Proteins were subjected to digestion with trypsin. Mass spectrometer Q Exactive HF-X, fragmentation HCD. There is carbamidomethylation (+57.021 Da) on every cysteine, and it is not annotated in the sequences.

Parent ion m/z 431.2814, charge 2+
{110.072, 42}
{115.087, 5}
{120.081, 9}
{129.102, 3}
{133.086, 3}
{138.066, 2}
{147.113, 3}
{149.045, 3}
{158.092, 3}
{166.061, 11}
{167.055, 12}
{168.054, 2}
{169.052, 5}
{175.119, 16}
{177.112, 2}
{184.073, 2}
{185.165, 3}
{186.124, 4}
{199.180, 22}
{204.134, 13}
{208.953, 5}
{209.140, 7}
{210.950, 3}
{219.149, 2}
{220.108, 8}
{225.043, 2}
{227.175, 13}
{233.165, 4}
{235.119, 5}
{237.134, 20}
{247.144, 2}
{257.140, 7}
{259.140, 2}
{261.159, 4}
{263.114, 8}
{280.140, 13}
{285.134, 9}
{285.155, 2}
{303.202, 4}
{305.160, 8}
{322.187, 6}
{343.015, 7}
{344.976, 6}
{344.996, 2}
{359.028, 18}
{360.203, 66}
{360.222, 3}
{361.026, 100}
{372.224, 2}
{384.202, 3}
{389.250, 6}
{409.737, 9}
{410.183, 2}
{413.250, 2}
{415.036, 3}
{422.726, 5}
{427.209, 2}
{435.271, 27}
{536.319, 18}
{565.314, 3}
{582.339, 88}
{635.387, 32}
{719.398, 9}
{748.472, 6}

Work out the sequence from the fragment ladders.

The neutral mass calculated from the precursor m/z 431.2814 and charge 2+ is 860.548 Da.

Stepping through the y ions from the C-terminus, beginning from water plus a proton (19.018):
y1 175.119: +156.101 = R
y3 389.250: +214.131 = perhaps L/I + T (order unknown)
y4 536.319: +147.069 = F
y5 635.387: +99.068 = V
y6 748.472: +113.085 = L/I
Beyond the last y ion, up to the whole peptide (MH+): 113.08 = L/I

So far the sequence reads LLVF(214.131 Da)R, with masses in place of the unread parts. Mass does not tell L from I, so L stands for either.

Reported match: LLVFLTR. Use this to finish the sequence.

LT weighs 214.132, for the gap of 214.131.
Calculated mass 860.548 Da; observed 860.548 Da.

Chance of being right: 98%
Annotated peaks:
| m/z | ion |
|---|---|
| 175.119 | y1 |
| 389.250 | y3 |
| 536.319 | y4 |
| 635.387 | y5 |
| 748.472 | y6 |
| 227.175 | b2 |
| 158.092 | y1-NH3 |
| 259.140 | y2-NH3 |
| 372.224 | y3-NH3 |
| 199.180 | a2 |
| 120.081 | immonium F |